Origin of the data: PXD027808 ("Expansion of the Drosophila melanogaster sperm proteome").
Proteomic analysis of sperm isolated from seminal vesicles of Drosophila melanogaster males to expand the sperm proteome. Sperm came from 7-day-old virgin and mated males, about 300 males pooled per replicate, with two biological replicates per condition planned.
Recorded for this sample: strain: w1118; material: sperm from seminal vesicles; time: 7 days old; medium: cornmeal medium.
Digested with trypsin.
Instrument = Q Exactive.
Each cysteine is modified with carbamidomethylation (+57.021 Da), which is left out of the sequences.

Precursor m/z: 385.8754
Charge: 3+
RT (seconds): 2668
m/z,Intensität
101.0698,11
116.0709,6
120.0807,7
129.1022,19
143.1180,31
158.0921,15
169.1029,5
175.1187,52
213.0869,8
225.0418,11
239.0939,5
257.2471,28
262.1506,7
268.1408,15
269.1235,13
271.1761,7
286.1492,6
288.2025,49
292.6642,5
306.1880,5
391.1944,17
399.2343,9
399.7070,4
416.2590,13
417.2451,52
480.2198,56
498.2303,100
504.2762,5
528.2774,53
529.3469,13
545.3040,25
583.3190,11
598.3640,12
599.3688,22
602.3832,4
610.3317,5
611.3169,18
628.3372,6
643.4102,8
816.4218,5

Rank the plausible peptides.
ERPDLQELR, probability 99%

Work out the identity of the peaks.
101.07  immonium Q
158.09  y1-NH3
175.12  y1
213.09  internal PD
268.14  b2-H2O
269.12  b2-NH3
271.18  y2-NH3
286.15  b2
288.20  y2
399.23  y3-H2O
417.25  y3
480.22  b4-H2O
498.23  b4
528.28  y4-NH3
545.30  y4
583.32  a5
611.32  b5

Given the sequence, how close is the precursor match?
The mass error is 0.0 ppm, as the calculated m/z is 385.8754.